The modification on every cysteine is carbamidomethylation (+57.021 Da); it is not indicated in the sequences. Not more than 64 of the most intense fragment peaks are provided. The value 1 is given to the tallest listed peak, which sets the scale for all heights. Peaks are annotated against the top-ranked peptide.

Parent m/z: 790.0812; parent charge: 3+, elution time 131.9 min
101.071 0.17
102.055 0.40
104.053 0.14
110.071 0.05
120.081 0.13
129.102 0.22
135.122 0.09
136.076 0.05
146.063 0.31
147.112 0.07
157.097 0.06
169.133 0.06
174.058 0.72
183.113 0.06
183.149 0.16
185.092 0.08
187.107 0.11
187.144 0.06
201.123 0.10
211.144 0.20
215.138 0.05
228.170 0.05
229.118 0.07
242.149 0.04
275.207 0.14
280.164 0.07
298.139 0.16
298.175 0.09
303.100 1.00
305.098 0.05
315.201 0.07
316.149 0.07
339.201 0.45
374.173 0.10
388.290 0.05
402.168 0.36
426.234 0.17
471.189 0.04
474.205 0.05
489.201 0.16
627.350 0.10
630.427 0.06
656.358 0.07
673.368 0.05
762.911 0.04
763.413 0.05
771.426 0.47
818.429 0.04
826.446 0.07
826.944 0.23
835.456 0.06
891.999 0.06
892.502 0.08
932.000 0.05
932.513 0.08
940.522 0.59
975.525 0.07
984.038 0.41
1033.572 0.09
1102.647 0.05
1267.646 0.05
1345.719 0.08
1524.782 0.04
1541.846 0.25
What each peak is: y1 (147.112); y2 (275.207); y3 (388.290); y5 (630.427); y9 (1102.647); y11 (1345.719); y11(2+) (673.368); y13 (1541.846); y13(2+) (771.426); y14(2+) (835.456); y15(2+) (891.999); y16(2+) (940.522); y17(2+) (984.038); y17(3+) (656.358); y18(2+) (1033.572); b1 (174.058); b2 (303.100); b3 (402.168); b4 (489.201); y1-H2O (129.102); y13-NH3(2+) (762.911); y14-H2O(2+) (826.446); y14-NH3(2+) (826.944); y16-NH3(2+) (932.000); y17-NH3(2+) (975.525); b4-H2O (471.189); a1 (146.063); a3 (374.173); internal SP-CO (157.097); internal PL-CO (183.149); internal SP (185.092); internal VS (187.107); internal EV-CO (201.123); internal PL (211.144); internal EV (229.118); internal LQ (242.149); internal SPL-H2O (280.164); internal EVS-H2O (298.139); internal SPL (298.175); internal EVS (316.149); internal PLQ (339.201); internal SPLQ (426.234); imm. Q (101.071); imm. E (102.055); imm. M (104.053); y13-NH3(2+) M+1 (763.413); y15(2+) M+1 (892.502)
Shortlist: {"(+42.01)-MEVSPLQPVNENMQVNKIKK": "99%"}
Modified residues: acetylation on the N-terminus
Bond coverage: 13 of 19
Protein: DNA topoisomerase 2-alpha (TOP2A, P11388)
Taxon: Homo sapiens
Residues whose order the peaks leave open: P8-V9, N10-E11, N12-V15, N16-K17

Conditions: Sample organism: Homo sapiens. Enzyme: trypsin. How were the ions fragmented? By HCD.